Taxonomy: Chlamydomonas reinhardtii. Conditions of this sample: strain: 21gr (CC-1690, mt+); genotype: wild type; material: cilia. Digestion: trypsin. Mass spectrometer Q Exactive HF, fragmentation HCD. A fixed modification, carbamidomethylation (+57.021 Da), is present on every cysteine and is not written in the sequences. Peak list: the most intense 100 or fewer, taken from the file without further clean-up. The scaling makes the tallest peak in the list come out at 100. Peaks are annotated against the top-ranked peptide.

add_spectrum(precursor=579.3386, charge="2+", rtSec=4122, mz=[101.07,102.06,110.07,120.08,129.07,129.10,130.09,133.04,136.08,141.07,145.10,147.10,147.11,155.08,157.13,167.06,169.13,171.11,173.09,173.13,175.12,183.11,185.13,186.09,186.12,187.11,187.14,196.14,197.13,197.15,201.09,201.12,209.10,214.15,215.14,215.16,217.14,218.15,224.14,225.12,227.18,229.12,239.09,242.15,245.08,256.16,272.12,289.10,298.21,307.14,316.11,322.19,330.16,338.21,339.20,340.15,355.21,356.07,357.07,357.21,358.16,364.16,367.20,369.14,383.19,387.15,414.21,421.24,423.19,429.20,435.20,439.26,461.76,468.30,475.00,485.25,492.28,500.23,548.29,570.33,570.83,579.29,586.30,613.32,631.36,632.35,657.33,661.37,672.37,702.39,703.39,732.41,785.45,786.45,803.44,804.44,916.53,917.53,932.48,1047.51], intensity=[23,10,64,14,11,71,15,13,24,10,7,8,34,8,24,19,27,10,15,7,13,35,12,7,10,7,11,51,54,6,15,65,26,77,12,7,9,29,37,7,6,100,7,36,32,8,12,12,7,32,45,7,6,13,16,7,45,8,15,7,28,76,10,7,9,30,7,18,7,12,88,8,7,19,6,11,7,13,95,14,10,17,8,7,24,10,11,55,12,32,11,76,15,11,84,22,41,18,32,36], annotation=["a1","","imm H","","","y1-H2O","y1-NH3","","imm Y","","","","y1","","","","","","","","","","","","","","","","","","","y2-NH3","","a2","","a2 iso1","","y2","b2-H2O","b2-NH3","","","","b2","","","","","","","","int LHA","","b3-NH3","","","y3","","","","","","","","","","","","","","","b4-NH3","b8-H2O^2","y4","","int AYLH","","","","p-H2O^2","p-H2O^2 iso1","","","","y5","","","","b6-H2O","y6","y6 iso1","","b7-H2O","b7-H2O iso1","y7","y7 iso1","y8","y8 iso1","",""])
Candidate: QLLTAYLHAK (high, 99%)
Modified residues: none; Calculated monoisotopic mass: 1156.6604 Da; Bond coverage: 8 of 9; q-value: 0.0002; Protein's organism: Chlamydomonas reinhardtii; Order not shown by the fragments: Q1-L2